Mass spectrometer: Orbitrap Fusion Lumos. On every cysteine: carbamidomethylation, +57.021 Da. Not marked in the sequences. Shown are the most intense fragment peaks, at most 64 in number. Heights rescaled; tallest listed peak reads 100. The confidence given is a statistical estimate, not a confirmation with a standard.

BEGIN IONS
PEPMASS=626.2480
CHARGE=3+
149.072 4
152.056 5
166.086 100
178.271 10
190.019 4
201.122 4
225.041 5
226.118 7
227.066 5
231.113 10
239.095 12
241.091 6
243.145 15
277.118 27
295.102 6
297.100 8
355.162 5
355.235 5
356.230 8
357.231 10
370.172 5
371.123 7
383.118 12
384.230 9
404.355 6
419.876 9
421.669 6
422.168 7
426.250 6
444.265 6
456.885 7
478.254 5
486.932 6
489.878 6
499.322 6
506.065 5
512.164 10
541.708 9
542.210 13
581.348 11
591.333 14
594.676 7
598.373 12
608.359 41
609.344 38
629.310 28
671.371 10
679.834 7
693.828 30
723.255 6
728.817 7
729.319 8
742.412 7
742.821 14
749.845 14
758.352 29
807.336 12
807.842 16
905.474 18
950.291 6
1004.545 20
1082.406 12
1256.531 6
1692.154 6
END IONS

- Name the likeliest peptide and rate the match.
  KKELGDAYVS(+79.97)S(+79.97)DEEF
ID confidence: 0.99

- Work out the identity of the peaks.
  166.086: y1, 277.118: y2-H2O, 499.322: b4, 671.371: b6, 742.412: b7, 742.821: b13-H3PO4 2+, 807.336: b14-H3PO4 2+, 807.842: b14-H3PO4 2+ iso1, 905.474: b8, 1004.545: b9

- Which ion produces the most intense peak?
  The ion at m/z 166.086 is y1, corresponding to the last residue (F), charge 1+.

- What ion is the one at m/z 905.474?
  m/z 905.474, ion b8, the first 8 residues (KKELGDAY), charge 1+.